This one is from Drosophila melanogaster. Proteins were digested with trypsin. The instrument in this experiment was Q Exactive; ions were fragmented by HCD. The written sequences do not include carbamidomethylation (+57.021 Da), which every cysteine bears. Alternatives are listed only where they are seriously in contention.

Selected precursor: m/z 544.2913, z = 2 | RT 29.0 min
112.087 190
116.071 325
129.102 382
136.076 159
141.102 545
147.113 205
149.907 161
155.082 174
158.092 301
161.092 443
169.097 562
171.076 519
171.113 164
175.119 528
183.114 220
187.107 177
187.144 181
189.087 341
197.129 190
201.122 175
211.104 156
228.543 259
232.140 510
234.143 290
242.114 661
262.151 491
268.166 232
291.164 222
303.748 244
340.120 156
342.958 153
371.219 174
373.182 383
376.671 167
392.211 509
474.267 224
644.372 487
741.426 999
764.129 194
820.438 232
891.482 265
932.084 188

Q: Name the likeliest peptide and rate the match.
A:
- TSASPGIIEGR (prob. 99%)

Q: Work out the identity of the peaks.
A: y1 +R (175.12) | y2 +G (232.14) | y4 +IE (474.27) | y6 +GI (644.37) | y7 +P (741.43) | y7 2+ (371.22) | b2 +TS (189.09) | y1-NH3 (158.09) | b2-H2O (171.08) | b3-H2O (242.11) | a2 (161.09) | internal PGI (268.17) | immonium R-NH3 (112.09)

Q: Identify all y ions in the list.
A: y1, y2, y4, y6 and y7.

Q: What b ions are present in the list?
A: b2.

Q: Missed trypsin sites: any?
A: Zero missed sites.